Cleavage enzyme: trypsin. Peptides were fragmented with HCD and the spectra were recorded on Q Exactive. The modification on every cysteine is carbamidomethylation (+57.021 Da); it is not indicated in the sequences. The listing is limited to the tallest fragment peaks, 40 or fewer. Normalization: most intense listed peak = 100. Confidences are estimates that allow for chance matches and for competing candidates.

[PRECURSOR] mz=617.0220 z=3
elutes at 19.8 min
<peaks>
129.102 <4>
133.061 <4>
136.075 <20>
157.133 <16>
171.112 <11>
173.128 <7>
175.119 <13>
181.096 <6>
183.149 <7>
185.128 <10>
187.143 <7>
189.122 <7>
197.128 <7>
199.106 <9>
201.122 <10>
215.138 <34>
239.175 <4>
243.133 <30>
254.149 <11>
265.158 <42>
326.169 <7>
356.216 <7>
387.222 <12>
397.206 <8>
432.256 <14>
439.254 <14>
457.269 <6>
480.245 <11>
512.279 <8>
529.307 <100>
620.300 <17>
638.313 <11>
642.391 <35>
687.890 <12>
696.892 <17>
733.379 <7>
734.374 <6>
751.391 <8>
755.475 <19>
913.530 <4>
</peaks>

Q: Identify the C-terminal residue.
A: Arginine [R].

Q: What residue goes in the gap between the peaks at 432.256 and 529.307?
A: Taking the difference yields 97.051, in agreement with proline (P), residue mass 97.053.

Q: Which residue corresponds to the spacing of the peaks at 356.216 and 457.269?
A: A residue mass of 101.048, that of threonine (T), matches the observed gap of 101.053.

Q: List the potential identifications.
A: ELITPPLGDGTILPGVTR
Assignment confidence: confident

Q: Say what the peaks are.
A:
171.112	internal-LG
173.128	internal-VT-28
175.119	y1
181.096	internal-TP-18
199.106	internal-TP
201.122	internal-VT
215.138	a2
243.133	b2
254.149	internal-PGV
265.158	y5^2
356.216	b3
432.256	y4
439.254	b4-18
457.269	b4
480.245	internal-PPLGD
512.279	y5-17
529.307	y5
642.391	y6
687.890	y14-18^2
696.892	y14^2
755.475	y7

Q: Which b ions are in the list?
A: b2, b3 and b4.